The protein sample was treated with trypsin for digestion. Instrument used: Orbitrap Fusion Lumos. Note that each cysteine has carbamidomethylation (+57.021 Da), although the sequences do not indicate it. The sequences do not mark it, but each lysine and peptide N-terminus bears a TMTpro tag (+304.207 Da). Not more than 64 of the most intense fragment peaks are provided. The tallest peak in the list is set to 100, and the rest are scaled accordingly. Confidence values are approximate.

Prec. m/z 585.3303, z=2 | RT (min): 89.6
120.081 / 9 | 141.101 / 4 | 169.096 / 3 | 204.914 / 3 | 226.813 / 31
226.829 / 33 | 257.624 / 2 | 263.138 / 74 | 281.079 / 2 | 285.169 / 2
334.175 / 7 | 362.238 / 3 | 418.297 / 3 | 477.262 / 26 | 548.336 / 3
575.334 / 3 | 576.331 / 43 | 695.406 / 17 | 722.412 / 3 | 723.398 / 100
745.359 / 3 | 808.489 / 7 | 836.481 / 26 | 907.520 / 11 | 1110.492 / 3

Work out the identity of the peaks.
  120.081 imm. F
  141.101 int AP-28
  169.096 int AP
  263.138 y2
  334.175 y3
  362.238 b1
  477.262 b2
  548.336 a3
  576.331 b3
  695.406 a4
  723.398 b4
  808.489 a5
  836.481 b5
  907.520 b6

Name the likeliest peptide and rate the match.
GDVFIAPF - 0.99

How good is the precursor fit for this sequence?
Calculated m/z 585.3299 implies an error of +0.6 ppm.

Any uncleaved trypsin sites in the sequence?
Missed sites: 0.

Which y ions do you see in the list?
y2 and y3.

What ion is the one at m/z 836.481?
For m/z 836.481, the assignment is b5: the first 5 residues (GDVFI), charge 1+.